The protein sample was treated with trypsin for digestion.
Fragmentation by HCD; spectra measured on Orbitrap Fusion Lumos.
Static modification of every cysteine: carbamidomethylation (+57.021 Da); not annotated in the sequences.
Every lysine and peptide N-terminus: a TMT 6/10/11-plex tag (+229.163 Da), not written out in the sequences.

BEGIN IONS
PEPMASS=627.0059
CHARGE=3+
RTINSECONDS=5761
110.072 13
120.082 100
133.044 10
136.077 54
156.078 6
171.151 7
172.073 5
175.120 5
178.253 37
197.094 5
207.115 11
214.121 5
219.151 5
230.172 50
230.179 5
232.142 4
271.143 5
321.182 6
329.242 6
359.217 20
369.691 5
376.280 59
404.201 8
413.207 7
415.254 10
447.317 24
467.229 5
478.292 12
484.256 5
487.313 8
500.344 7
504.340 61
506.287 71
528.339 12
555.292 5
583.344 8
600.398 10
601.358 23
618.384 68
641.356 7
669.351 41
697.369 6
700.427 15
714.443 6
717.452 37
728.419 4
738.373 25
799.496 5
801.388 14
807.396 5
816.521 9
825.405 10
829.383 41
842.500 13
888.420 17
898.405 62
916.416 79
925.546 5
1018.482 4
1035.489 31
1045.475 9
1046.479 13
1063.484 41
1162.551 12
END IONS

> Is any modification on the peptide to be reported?
None to report.

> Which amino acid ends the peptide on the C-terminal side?
The residue is lysine (K).

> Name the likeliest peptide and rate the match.
1. EFYCSFVVNGAK (0.99)

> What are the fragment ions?
immonium F at 120.082, immonium C(cam) at 133.044, immonium Y at 136.077, internal NG at 172.073, internal VN at 214.121, intact tag at 230.172, internal VNG at 271.143, b(1) at 359.217, y(1) at 376.280, y(2) at 447.317, a(2) at 478.292, y(3)-17 at 487.313, y(3) at 504.340, b(2) at 506.287, y(4)-17 at 601.358, y(4) at 618.384, a(3) at 641.356, b(3) at 669.351, y(5)-17 at 700.427, y(5) at 717.452, y(6)-17 at 799.496, a(4) at 801.388, y(6) at 816.521, b(4) at 829.383, a(5) at 888.420, b(5)-18 at 898.405, b(5) at 916.416, a(6) at 1035.489, b(6)-18 at 1045.475, b(6) at 1063.484, b(7) at 1162.551

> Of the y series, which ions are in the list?
y1, y2, y3, y4, y5 and y6.

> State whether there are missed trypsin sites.
No.

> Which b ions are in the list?
b1, b2, b3, b4, b5, b6 and b7.

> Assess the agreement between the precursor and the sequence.
Since the calculated m/z is 626.9990, the error works out to +11.0 ppm.